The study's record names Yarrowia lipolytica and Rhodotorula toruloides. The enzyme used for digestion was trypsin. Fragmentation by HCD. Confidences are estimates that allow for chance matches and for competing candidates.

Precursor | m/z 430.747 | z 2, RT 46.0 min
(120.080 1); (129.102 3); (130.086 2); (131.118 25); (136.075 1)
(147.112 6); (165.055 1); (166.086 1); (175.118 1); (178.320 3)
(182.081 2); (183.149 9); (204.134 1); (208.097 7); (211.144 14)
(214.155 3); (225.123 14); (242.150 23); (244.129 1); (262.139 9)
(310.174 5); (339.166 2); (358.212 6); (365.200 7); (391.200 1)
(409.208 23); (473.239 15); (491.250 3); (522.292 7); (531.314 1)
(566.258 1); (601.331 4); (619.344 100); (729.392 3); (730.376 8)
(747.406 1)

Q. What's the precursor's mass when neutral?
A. A neutral mass of 859.479 Da follows from (m/z − 1.00728) × 2.

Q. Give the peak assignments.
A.
y1 +K: 147.112
y2 +D: 262.139
y3 +F: 409.208
y4 +L: 522.292
y5 +P: 619.344
y5²⁺: 310.174
y6 +Q: 747.406
b2 +IQ: 242.150
y1-H2O: 129.102
y1-NH3: 130.086
y2-H2O: 244.129
y3-H2O: 391.200
y5-H2O: 601.331
y6-H2O: 729.392
y6-NH3: 730.376
y6-H2O²⁺: 365.200
b2-NH3: 225.123
a2: 214.155
PL-CO internal: 183.149
PL internal: 211.144
PLF internal: 358.212
PLFD internal: 473.239
F immonium: 120.080

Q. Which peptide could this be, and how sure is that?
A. IQPLFDK
Conf.: 99%

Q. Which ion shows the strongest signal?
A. The ion observed at m/z 619.344 is y5. It represents the last 5 residues (PLFDK), charge 1+.

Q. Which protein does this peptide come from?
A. RNA helicase (FGENESH: predicted gene_10.263, A0A0K3CM74, Rhodotorula toruloides), residues 1203 to 1209; number of other genes with the same peptide: 2.

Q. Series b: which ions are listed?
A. b2.

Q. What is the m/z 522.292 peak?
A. m/z 522.292 is assigned as y4, that is, the last 4 residues (LFDK), charge 1+.